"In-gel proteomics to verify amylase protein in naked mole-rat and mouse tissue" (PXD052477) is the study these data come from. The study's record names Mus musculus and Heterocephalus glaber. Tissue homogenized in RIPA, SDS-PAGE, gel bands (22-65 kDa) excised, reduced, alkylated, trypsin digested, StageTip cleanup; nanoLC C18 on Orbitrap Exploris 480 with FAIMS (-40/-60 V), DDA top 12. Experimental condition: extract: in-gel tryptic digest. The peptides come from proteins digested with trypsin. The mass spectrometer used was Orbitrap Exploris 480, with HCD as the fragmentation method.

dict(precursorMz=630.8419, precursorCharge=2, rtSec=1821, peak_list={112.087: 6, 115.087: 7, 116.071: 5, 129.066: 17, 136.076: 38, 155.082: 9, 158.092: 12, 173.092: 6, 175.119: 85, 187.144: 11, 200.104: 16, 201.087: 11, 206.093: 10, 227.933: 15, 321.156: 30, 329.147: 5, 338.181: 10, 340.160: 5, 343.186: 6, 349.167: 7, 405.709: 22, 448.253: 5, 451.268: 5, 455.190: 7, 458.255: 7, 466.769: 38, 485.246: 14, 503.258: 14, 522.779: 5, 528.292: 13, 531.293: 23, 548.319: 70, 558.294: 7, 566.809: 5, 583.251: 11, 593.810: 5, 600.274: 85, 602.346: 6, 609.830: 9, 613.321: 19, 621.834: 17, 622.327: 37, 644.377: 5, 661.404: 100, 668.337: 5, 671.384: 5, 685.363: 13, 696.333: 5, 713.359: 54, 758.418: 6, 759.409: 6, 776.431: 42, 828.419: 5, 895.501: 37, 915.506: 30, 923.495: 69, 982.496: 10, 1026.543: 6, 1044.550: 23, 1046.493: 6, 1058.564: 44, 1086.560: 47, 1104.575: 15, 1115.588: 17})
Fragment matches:
175.12 y1
338.18 y2
451.27 y3
548.32 y4
661.40 y5
776.43 y6
466.77 y7^2
531.29 y8^2
566.81 y9^2
129.07 b2
200.10 b3
329.15 b4
485.25 b5
600.27 b6
713.36 b7
405.71 b8^2
923.50 b9
1086.56 b10
158.09 y1-17
321.16 y2-17
644.38 y5-17
758.42 y6-18
759.41 y6-17
915.51 y7-17
458.26 y7-17^2
1044.55 y8-17
522.78 y8-17^2
1115.59 y9-17
558.29 y9-17^2
593.81 y10-17^2
583.25 b6-17
696.33 b7-17
685.36 a7
895.50 a9
1058.56 a10
621.83 precursor-18^2
622.33 precursor-17^2
173.09 int AE-28
201.09 int AE
112.09 imm(R-17)
136.08 imm(Y)
Rank 1: GAAERDLPLYR (99%)
Modified residues: none
Calculated mass: 1259.6622 Da
Error: +5.6 ppm
Intensity explained: 84%
Protein's organism: Mus musculus
Precursor neutral mass: 1259.669 Da
Residues the ladder does not order: G1-A2